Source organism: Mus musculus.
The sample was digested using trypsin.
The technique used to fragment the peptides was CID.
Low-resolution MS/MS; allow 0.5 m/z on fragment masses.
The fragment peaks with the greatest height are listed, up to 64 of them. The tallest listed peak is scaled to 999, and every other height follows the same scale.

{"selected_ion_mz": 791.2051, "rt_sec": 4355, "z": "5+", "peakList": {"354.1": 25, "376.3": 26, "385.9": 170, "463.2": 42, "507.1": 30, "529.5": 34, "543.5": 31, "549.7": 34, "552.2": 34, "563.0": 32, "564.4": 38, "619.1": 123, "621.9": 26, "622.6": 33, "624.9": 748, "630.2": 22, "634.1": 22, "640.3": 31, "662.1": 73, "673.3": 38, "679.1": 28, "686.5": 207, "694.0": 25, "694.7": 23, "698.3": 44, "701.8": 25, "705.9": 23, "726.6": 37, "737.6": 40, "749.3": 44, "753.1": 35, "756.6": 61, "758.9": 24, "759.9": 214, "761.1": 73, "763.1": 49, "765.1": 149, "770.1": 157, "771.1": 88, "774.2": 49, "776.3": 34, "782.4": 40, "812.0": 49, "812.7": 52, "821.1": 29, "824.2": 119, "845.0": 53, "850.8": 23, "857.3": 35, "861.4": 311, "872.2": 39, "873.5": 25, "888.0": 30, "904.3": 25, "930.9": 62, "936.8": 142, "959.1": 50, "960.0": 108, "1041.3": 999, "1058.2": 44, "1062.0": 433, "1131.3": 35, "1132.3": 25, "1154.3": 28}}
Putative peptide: [+229.1629]-QDNESNVDPRDDVFGYPQQFEDK[+229.1629]PPLSK[+229.1629]
Match probability: 99%
Elemental formula: C166[13C]12H270N41[15N]3O57
Explained intensity: 41%
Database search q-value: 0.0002
Protein match: Ubiquitin carboxyl-terminal hydrolase 9X (Usp9x, P70398)
Ion assignments:
m/z 376.3: y1+
m/z 385.9: y5++
m/z 463.2: y2+
m/z 686.5: y8++
m/z 759.9: y9++
m/z 824.2: y10++
m/z 936.8: y12++
m/z 1041.3: b16++
m/z 1062.0: b23+++